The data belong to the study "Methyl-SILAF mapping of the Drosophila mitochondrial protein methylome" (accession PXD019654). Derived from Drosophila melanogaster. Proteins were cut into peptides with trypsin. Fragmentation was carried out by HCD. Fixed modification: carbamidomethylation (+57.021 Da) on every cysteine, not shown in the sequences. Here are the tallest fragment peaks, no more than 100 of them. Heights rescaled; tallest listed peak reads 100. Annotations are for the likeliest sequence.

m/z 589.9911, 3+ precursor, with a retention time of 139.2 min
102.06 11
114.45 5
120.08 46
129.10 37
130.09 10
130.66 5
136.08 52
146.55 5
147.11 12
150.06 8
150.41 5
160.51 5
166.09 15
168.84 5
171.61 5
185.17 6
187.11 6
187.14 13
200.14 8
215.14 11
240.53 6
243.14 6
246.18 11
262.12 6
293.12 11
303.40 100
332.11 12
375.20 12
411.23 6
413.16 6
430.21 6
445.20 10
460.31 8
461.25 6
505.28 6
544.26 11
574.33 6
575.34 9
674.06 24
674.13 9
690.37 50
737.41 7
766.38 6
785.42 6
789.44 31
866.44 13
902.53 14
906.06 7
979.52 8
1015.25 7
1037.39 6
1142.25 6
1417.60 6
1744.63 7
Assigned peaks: 147.11 is y1 +K; 246.18 is y2 +V; 460.31 is y4 +TL; 575.34 is y5 +D; 690.37 is y6 +D; 789.44 is y7 +V; 902.53 is y8 +L; 200.14 is b2 +AK; 461.25 is b4 +NF; 574.33 is b5 +I; 737.41 is b6 +Y; 866.44 is b7 +E; 979.52 is b8 +L; 129.10 is y1-H2O; 130.09 is y1-NH3; 187.14 is TL-CO internal; 215.14 is TL internal; 243.14 is EL internal; 262.12 is NF internal; 293.12 is YE internal; 332.11 is DDT internal; 375.20 is NFI internal; 445.20 is DDTL internal; 102.06 is imm E; 120.08 is imm F; 136.08 is imm Y
Leading candidate: AKNFIYELVDDTLVK (confidence 99%)
PTMs: none
Theoretical neutral mass: 1766.9455 Da
Precursor mass error: +3.4 ppm
Matched intensity: 59%
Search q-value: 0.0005
Protein: Large ribosomal subunit protein bL9m (mRpL9, Q9VF89)
Location: 49-63
Species: Drosophila melanogaster
Precursor neutral mass: 1766.951 Da
Stretches of unproven order: A1-K2, N3-F4, T12-L13